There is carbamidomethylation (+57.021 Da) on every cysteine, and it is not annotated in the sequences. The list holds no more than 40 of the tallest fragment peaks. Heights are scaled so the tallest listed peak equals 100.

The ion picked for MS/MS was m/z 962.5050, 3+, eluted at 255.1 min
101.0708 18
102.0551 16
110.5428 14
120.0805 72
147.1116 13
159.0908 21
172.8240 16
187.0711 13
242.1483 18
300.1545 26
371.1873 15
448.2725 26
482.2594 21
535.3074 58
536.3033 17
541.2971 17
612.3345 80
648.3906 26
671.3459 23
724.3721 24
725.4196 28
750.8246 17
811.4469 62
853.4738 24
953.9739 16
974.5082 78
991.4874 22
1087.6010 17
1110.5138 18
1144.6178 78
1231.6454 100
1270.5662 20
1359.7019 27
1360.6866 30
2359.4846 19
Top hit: LGELQALQSSLQEQQSGLYYLSTTVK selected as M+1 (0.90)
Modified residues: none
Chemical formula: C127H206N32O44
Share of listed intensity explained: 69%
Bond coverage: 15 of 25
Protein match: Dystrophin (DMD, P11532)
Location: 979-1004
Species: Homo sapiens
Neutral mass: 2884.493 Da (M+1 peak)
Ions assigned: imm. Q at 101.0708, imm. E at 102.0551, y1 at 147.1116, internal-GE at 187.0711, internal-LQ at 242.1483, b3 at 300.1545, y4 at 448.2725, y5 at 535.3074, b5 at 541.2971, b6 at 612.3345, y6 at 648.3906, y12-H2O 2+ at 671.3459, b7 at 725.4196, y7 at 811.4469, b8 at 853.4738, y8 at 974.5082, y9 at 1087.6010, y10 at 1144.6178, y11 at 1231.6454, y12 at 1359.7019

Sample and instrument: The sample was taken from Homo sapiens. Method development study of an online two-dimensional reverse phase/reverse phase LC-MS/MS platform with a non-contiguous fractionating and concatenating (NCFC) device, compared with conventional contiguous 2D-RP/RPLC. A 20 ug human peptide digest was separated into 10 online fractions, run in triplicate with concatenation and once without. Sample details: fraction: 05. Protease: trypsin. MS2 fragmentation method: HCD.